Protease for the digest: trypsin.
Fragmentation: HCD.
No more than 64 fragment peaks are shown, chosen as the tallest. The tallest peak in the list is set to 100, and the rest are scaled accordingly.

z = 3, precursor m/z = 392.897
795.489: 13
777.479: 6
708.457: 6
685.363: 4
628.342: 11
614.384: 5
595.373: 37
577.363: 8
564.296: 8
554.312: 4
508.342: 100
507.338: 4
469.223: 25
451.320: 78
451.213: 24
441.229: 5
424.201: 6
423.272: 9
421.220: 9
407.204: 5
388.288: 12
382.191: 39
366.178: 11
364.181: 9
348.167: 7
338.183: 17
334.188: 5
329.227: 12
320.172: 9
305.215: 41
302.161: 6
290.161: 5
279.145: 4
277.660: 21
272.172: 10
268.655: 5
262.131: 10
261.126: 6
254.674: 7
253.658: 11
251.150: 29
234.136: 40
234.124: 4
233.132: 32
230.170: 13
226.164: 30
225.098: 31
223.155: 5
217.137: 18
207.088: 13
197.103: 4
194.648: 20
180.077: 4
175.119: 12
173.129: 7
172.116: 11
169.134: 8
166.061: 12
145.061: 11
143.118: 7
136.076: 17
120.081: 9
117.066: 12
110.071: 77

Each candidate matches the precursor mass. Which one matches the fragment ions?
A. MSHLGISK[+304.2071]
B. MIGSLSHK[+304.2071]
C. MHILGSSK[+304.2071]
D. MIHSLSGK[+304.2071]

The answer is D.

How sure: almost certain, 99%
What each peak is:
  110.071 imm(H)
  117.066 internal SG-CO
  145.061 internal SG
  197.103 internal HS-CO
  207.088 internal HS-H2O
  217.137 a2+
  223.155 internal IH-CO
  225.098 internal HS
  226.164 y1++
  251.150 internal IH
  254.674 y2++
  305.215 cleaved tag
  320.172 internal IHS-H2O
  338.183 internal IHS
  364.181 b3-H2O+
  382.191 b3+
  441.229 a4+
  451.213 b4-H2O+
  451.320 y1+
  469.223 b4+
  508.342 y2+
  564.296 b5-H2O+
  577.363 y3-H2O+
  595.373 y3+
  708.457 y4+
  777.479 y5-H2O+
  795.489 y5+